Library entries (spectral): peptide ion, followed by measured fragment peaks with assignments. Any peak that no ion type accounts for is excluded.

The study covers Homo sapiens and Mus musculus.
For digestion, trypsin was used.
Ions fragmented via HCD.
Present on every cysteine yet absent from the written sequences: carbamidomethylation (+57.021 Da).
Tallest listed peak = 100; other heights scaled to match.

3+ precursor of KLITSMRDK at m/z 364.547
104.0535 7 immonium M
129.1026 74 y1-H2O
130.0866 16 y1-NH3
147.1131 9 y1
199.1809 62 int. LI-CO
225.1599 12 b2-NH3
227.1758 11 int. LI
242.1881 3 b2
262.1393 3 y2
318.6609 6 y5++
355.2693 8 b3
369.1837 14 y6++
418.2388 7 y3
425.7278 8 y7++
476.2283 4 int. TSMR
482.2687 8 y8++
532.2594 4 y4-NH3
549.2849 13 y4
618.2990 3 y5-H2O
619.2920 7 y5-NH3
636.3154 43 y5
719.3585 7 y6-H2O
720.3394 10 y6-NH3
737.3613 100 y6
850.4402 10 y7
Match confidence: very high, 99%

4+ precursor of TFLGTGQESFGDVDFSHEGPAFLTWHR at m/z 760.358
101.0713 10 immonium Q
102.0553 6 immonium E
110.0716 8 immonium H
120.0809 69 immonium F
159.0763 9 int. GT
171.1127 5 int. LG
175.1189 20 y1
186.0872 15 int. GQ
207.1127 10 int. SF-CO
221.1282 100 a2
235.1074 4 int. SF
249.1230 61 b2
287.1346 4 int. TGQ
312.1783 11 y2
315.1293 4 int. GQE
320.1238 5 int. FGD
362.2072 6 b3
498.2566 14 y3
599.3040 27 y4
675.8384 7 y11++
712.3885 12 y5
719.3545 6 y12++
792.8875 8 y13++
793.3881 9 y13++ iso1
850.4005 14 y14++
859.4634 6 y6
899.9366 10 y15++
957.4454 8 y16++
985.9598 28 y17++
1027.5472 8 y8
1059.4932 13 y18++
1084.5691 20 y9
1103.0105 16 y19++
1159.0264 6 y20-NH3++
1167.5325 8 y20++
1213.6110 9 y10
Match confidence: very high, 99%

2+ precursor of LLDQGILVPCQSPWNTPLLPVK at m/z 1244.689
227.1755 11 b2
284.1967 17 int. GIL
299.1714 14 int. QGI
301.1140 13 int. DQG
342.2025 11 b3
343.2345 36 y3
383.2649 10 int. GILV
412.2562 9 int. QGIL
414.1982 20 int. LDQG
473.1816 7 int. PCQS
499.2910 8 a5
510.2579 11 b5-NH3
527.2829 31 b5
612.3734 13 a6
622.3521 9 b6-H2O
623.3432 9 b6-NH3
626.3523 17 y11++
640.3668 31 b6
666.4553 26 y6
735.4417 8 b7-H2O
753.4509 16 b7
767.5035 9 y7
834.5093 9 b8-H2O
852.5184 13 b8
1251.7101 9 y11
1636.8557 100 y14
1735.9199 11 y15
Match confidence: very high, 99%

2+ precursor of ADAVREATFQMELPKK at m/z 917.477
102.0554 4 immonium E
104.0533 3 immonium M
120.0812 9 immonium F
129.1024 61 y1-H2O
130.0866 4 y1-NH3
147.1131 19 y1
226.1551 95 int. PK
275.2078 15 y2
276.1335 4 int. FQ
354.2513 4 y3-H2O
372.2606 100 y3
485.3453 18 y4
545.2729 8 b10++
675.3132 4 b12++
814.4090 7 b8
824.4481 33 y14++
824.9482 38 y14++ iso1
908.4794 10 precursor-H2O++
961.4744 11 b9
1089.5321 18 b10
1321.6261 11 a12
1349.6158 53 b12
1434.7089 26 a13
1462.6996 62 b13
Match confidence: very high, 99%